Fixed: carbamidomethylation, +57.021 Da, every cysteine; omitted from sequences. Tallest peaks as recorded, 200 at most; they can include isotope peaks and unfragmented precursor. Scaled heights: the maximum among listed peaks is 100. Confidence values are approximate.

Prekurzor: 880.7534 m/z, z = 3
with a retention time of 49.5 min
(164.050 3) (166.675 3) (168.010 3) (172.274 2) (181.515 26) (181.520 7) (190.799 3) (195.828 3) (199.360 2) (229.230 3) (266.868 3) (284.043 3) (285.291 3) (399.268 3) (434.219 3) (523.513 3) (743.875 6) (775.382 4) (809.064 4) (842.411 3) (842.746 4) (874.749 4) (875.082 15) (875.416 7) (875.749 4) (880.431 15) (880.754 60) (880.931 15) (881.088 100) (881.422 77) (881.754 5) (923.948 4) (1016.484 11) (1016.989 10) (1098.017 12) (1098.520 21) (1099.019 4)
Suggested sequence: DTTKYNASCLIGNWAEDRELQR
Posterior probability: 60%
Peaks accounted for: 743.875 = y12(2+), 842.411 = y21(3+), 842.746 = y21(3+)+i, 874.749 = prec-H2O(3+), 875.082 = prec-NH3(3+), 875.416 = prec-NH3(3+)+i, 875.749 = prec-NH3(3+)+2i, 880.754 = prec(3+), 881.088 = prec(3+)+i, 881.422 = prec(3+)+2i, 881.754 = prec(3+)+3i, 923.948 = y15(2+), 1016.484 = y17(2+), 1016.989 = y17(2+)+i, 1098.017 = y18(2+), 1098.520 = y18(2+)+i, 1099.019 = y18(2+)+2i

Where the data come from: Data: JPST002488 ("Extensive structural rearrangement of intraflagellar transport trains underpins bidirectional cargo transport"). This one is from Chlamydomonas reinhardtii. Conditions of this sample: strain: CC-4422 (dhc1b-3, mt+); genotype: dhc1b-3 temperature-sensitive dynein-2 heavy chain mutant; material: cilia; treatment: 34 °C for 10 hours, in situ DSSO cross-linking; medium: Tris-acetate-phosphate (TAP); extract: DSSO cross-linked peptides, size exclusion chromatography fraction; fraction: SEC C4. Protease: trypsin. These spectra were measured on Orbitrap Eclipse.